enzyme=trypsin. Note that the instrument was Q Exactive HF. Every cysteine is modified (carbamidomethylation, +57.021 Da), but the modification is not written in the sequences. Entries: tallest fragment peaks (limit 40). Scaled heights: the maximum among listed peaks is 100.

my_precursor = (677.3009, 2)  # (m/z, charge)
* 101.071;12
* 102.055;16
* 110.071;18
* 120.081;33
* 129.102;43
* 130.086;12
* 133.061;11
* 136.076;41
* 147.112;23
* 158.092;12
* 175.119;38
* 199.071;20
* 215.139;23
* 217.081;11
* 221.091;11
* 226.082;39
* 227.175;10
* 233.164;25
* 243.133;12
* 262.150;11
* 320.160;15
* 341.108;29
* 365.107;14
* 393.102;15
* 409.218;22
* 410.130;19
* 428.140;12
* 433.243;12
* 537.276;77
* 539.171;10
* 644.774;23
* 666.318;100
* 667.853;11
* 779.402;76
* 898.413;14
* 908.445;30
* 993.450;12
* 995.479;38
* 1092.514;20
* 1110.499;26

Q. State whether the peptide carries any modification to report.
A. Nope.

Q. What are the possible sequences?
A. ENDSEIEGAFSR (0.99)

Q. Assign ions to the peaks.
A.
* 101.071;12 unassigned
* 102.055;16 a1
* 110.071;18 unassigned
* 120.081;33 imm F
* 129.102;43 unassigned
* 130.086;12 unassigned
* 133.061;11 unassigned
* 136.076;41 unassigned
* 147.112;23 unassigned
* 158.092;12 y1-NH3
* 175.119;38 y1
* 199.071;20 int. SE-H2O
* 215.139;23 int. EI-CO
* 217.081;11 int. SE
* 221.091;11 unassigned
* 226.082;39 b2-H2O
* 227.175;10 unassigned
* 233.164;25 unassigned
* 243.133;12 int. EI
* 262.150;11 y2
* 320.160;15 unassigned
* 341.108;29 b3-H2O
* 365.107;14 unassigned
* 393.102;15 unassigned
* 409.218;22 y3
* 410.130;19 unassigned
* 428.140;12 b4-H2O
* 433.243;12 unassigned
* 537.276;77 y5
* 539.171;10 unassigned
* 644.774;23 unassigned
* 666.318;100 y6
* 667.853;11 unassigned
* 779.402;76 y7
* 898.413;14 unassigned
* 908.445;30 y8
* 993.450;12 unassigned
* 995.479;38 y9
* 1092.514;20 unassigned
* 1110.499;26 y10

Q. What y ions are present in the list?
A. y1, y2, y3, y5, y6, y7, y8, y9 and y10.

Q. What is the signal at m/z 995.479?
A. Assignment for m/z 995.479: y9, i.e. the last 9 residues (SEIEGAFSR), charge 1+.